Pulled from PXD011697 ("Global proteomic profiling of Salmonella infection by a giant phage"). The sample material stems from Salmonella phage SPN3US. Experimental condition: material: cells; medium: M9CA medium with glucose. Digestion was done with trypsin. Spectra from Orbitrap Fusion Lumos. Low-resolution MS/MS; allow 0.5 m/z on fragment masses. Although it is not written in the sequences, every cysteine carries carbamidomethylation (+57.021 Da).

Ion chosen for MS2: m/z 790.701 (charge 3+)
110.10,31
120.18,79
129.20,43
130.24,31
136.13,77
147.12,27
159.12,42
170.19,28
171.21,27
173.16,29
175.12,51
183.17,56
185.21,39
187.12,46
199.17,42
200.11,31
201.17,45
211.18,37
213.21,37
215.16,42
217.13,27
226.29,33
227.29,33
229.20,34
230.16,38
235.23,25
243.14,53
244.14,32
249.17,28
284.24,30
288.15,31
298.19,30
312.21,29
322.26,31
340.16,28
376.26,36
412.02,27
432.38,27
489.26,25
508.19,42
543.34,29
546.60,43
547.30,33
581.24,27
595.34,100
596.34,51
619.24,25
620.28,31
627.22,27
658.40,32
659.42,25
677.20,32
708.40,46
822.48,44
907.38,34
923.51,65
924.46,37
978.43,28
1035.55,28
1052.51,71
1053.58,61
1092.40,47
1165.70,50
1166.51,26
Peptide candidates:
1. [Acetyl]-M[Oxidation]KDDEWNDIIETNLSSVFR: toss-up, 50%
2. [Acetyl]-M[Oxidation]KDDEWNDILETNLSSVFR: long shot, 25%
I/L variants: identical fragment masses.
Observed mass: 2369.081 Da
Peak annotations (top candidate): 175.12 -> y1, 322.26 -> y2, 211.18 -> y3++, 508.19 -> y4, 595.34 -> y5, 298.19 -> y5++, 708.40 -> y6, 822.48 -> y7, 412.02 -> y7++, 923.51 -> y8, 1052.51 -> y9, 1165.70 -> y10, 217.13 -> b3++, 677.20 -> b5, 432.38 -> b6++, 489.26 -> b7++, 1092.40 -> b8, 1035.55 -> y9-NH3, 120.18 -> F immonium, 159.12 -> W immonium, 596.34 -> y5 M+1, 924.46 -> y8 M+1, 1166.51 -> y10 M+1